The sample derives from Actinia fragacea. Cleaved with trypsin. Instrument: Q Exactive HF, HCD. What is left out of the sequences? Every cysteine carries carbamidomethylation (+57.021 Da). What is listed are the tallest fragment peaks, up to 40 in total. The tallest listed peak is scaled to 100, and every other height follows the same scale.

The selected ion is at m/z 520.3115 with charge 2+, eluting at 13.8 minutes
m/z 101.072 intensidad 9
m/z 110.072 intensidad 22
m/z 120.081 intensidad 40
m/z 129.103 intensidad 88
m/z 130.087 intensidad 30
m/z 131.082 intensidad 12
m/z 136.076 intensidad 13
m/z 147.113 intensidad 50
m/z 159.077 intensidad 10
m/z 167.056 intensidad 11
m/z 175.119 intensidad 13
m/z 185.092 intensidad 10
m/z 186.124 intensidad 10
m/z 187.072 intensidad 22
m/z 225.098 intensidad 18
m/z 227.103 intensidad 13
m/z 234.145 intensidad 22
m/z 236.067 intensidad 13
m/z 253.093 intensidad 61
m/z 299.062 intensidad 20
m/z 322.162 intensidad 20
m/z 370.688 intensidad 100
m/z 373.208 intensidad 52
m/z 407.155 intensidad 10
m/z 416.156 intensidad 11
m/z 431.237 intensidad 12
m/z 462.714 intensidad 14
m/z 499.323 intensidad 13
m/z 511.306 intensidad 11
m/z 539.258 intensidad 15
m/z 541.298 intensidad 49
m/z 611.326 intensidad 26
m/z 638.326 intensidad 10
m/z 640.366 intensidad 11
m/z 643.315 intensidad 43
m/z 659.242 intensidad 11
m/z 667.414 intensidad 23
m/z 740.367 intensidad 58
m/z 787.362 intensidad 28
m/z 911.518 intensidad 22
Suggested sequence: KGTIVPAPEK (prob. 0.99)
Mods: none
Formula: C47H82N12O14
Calculated monoisotopic mass: 1038.6073 Da
Explained intensity: 35%
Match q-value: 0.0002
From protein: ATP-citrate synthase (LOC116302957, A0A6P8IMK3)
Measured neutral mass: 1038.608 Da
Residues whose order the peaks leave open: T3-I4, P6-A7, P8-E9
Peaks accounted for:
  129.10 y1-H2O
  130.09 y1-NH3
  147.11 y1
  186.12 b2
  373.21 y3
  499.32 b5
  511.31 precursor-H2O++
  541.30 y5
  640.37 y6
  667.41 b7
  911.52 y9